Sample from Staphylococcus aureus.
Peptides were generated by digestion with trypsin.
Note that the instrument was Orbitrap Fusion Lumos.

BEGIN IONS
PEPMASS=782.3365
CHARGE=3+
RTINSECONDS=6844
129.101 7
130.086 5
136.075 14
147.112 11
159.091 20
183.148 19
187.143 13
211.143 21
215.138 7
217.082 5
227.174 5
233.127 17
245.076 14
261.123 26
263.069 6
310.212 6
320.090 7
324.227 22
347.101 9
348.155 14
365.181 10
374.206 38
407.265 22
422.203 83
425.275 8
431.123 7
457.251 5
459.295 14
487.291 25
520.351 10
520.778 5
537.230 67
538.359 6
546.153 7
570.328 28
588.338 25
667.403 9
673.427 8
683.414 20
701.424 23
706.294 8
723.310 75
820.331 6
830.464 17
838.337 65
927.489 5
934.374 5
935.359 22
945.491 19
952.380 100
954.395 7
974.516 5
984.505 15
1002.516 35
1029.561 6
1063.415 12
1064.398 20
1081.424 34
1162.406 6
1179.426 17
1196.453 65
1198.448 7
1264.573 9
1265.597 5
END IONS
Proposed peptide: YPIITIEDGM[Oxidation]DENDWDGW[Dioxidation]K
Match probability: 85%
Lower-ranked matches: none
Molecular formula: C103H145N23O38S | Theoretical neutral mass: 2343.9842 Da | Precursor error: +1.5 ppm | Explained intensity: 91% | Observed mass: 2343.988 Da | Residues whose order the peaks leave open: Y1-P2
Fragment matches:
y(1)-H2O	129.101
y(1)-NH3	130.086
immonium Y	136.075
y(1)	147.112
immonium W	159.091
PI-CO internal	183.148
IT-CO internal	187.143
PI internal	211.143
IT internal	215.138
ED-CO internal	217.082
II internal	227.174
a(2)	233.127
ED internal	245.076
b(2)	261.123
M[Oxidation]D internal	263.069
DGM[Oxidation] internal	320.090
PII internal	324.227
y(2)-NH3	348.155
y(2)	365.181
b(3)	374.206
y(3)	422.203
PIIT internal	425.275
a(4)	459.295
b(4)	487.291
y(4)	537.230
PIITI internal	538.359
b(5)-H2O	570.328
b(5)	588.338
PIITIE internal	667.403
a(6)	673.427
b(6)-H2O	683.414
b(6)	701.424
y(5)	723.310
y(6)-H2O	820.331
b(7)	830.464
y(6)	838.337
b(8)-H2O	927.489
y(7)-H2O	934.374
y(7)-NH3	935.359
b(8)	945.491
y(7)	952.380
a(9)	974.516
b(9)-H2O	984.505
b(9)	1002.516
y(8)-H2O	1063.415
y(8)-NH3	1064.398
y(8)	1081.424
y(9)-NH3	1179.426
y(9)	1196.453
b(11)	1264.573